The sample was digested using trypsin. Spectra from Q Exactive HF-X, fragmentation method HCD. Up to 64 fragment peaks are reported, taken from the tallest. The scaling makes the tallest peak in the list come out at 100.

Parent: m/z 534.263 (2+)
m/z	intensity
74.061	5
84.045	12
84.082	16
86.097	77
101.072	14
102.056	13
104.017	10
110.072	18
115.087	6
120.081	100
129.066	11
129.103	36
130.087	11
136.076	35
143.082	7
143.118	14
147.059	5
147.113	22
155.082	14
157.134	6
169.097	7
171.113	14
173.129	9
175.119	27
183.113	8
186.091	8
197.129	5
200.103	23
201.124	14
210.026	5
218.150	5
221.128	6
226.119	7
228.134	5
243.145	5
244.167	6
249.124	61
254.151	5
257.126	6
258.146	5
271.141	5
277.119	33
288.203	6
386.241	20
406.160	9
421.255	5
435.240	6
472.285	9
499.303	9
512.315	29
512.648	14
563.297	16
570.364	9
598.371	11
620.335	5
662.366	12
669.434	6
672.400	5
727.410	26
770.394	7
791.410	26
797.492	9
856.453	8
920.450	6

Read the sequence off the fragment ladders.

From precursor m/z 534.263 and charge 2+, the neutral mass comes to 1066.511 Da.

From a start of water plus a proton (19.018), the y ions read from the C-terminal end:
y1 175.119: +156.101 = R
y2 288.203: +113.084 = L/I
y3 435.240: +147.037 = M(+15.99)
y4 563.297: +128.057 = Q
y5 662.366: +99.069 = V
y6 791.410: +129.044 = E
y7 920.450: +129.040 = E
MH+ exceeds the last y ion by 147.07, corresponding to F

Stepping through the b ions from the N-terminus, beginning from a proton (1.007):
b2 277.119: +276.112 = a gap consistent with E + F
b3 406.160: +129.041 = E

This spectrum was matched to FEEVQM(ox)LR, which has a computed mass of 1066.512 Da. The ladders do not distinguish L from I.

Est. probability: 0.99
Peaks accounted for: 120.081 (imm F) | 86.097 (imm L/I) | 249.124 (a2) | 277.119 (b2) | 175.119 (y1) | 791.410 (y6) | 727.410 (y6-CH4SO) | 563.297 (y4) | 101.072 (imm Q) | 102.056 (imm E) | 662.366 (y5) | 84.045 (imm E-H2O) | 598.371 (y5-CH4SO) | 406.160 (b3) | 499.303 (y4-CH4SO) | 856.453 (y7-CH4SO) | 435.240 (y3) | 920.450 (y7) | 288.203 (y2)